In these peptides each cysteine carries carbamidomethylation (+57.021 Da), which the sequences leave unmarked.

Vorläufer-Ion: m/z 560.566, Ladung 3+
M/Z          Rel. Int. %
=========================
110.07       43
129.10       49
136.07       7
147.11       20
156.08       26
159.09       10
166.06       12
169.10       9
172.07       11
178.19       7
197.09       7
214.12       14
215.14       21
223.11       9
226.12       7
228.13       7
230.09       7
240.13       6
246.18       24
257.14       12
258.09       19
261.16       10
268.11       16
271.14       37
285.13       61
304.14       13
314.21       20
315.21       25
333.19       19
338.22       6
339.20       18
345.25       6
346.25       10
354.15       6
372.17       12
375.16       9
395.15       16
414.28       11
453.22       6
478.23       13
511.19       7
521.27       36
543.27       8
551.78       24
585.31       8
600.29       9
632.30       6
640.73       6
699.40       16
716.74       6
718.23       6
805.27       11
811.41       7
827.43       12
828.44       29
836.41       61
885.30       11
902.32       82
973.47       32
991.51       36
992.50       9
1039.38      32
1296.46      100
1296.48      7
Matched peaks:
156.08	y1 +H
718.23	y5
805.27	y6 +S
902.32	y7 +P
1039.38	y8 +H
1296.46	y10 +PC
214.12	b2 +VN
271.14	b3 +G
885.30	y7-NH3
511.19	y8-H2O++
197.09	b2-NH3
395.15	int(PCH)
110.07	H immonium
Candidates: {"VNGIPCHPSCQNCH": "99%"}
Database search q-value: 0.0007 | Measured neutral mass: 1678.676 Da | Residues whose order the peaks leave open: V1-N2, P5-C6, C10-C13

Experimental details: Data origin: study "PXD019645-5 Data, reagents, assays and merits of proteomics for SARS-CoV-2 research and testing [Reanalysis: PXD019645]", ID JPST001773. The protease used was trypsin. Measured on Orbitrap Fusion Lumos.